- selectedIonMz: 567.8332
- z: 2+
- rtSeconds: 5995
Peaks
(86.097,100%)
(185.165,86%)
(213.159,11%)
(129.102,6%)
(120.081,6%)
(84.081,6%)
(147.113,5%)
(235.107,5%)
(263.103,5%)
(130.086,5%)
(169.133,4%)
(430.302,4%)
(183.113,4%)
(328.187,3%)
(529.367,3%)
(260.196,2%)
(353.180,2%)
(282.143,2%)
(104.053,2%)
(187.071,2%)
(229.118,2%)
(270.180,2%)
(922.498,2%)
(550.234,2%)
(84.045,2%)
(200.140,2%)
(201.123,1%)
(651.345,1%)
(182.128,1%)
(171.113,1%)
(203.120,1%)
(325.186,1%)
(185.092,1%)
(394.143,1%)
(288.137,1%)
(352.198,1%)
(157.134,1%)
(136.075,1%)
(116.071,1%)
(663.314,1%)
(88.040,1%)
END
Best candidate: VIDFMVGLLK
Estimated confidence: 99%
Modified residues: none
Calculated monoisotopic mass: 1133.6519 Da
Protein: Precorrin-2 C(20)-methyltransferase (cobI, A0A0B6ALY4)
Protein positions: 182-191
Residues the ladder does not order: V1-I2, F4-M5, G7-L8
What each peak is:
147.113 → y1
260.196 → y2
430.302 → y4
529.367 → y5
922.498 → y8
213.159 → b2
328.187 → b3
129.102 → y1-H2O
130.086 → y1-NH3
185.165 → a2
171.113 → GL internal
201.123 → ID-CO internal
229.118 → ID internal
235.107 → DF-CO internal
263.103 → DF internal
270.180 → VGL internal
288.137 → MVG internal
394.143 → DFM internal
84.081 → Imm-K-NH3
86.097 → Imm-L/I
88.040 → Imm-D
104.053 → Imm-M
120.081 → Imm-F

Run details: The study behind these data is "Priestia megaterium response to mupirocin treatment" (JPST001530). Sample origin: Priestia megaterium NBRC 15308 = ATCC 14581. Experimental condition: strain: NBRC 15308 (ATCC 14581). Digest: trypsin. Instrument for these spectra: Q Exactive.